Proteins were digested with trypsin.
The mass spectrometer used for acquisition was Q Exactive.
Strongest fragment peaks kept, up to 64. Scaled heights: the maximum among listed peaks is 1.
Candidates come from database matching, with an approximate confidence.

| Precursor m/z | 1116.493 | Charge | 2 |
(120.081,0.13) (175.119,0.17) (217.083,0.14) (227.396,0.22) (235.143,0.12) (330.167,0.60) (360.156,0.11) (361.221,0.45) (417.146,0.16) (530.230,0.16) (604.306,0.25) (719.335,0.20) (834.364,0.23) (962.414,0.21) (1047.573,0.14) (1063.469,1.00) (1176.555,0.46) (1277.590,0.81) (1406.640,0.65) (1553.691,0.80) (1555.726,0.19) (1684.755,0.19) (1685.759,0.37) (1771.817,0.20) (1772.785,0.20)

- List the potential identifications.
  TDIMSMFETLTQDDQDSVR [0.99]

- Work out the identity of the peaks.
  immonium F 120.081 | y_1 175.119 | b_2 217.083 | b_3 330.167 | y_3 361.221 | b_5-H2O 530.230 | y_5 604.306 | y_6 719.335 | y_7 834.364 | y_8 962.414 | y_9 1063.469 | y_10 1176.555 | y_11 1277.590 | y_12 1406.640 | y_13 1553.691 | y_14 1684.755 | y_14 13C 1685.759

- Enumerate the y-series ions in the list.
  y1, y3, y5, y6, y7, y8, y9, y10, y11, y12, y13 and y14.

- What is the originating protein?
  Phosphatase PP2A regulatory subunit A/Splicing factor 3B subunit 1-like HEAT repeat domain-containing protein (LOC101267244, A0A3Q7GXD1), residues 201 to 219.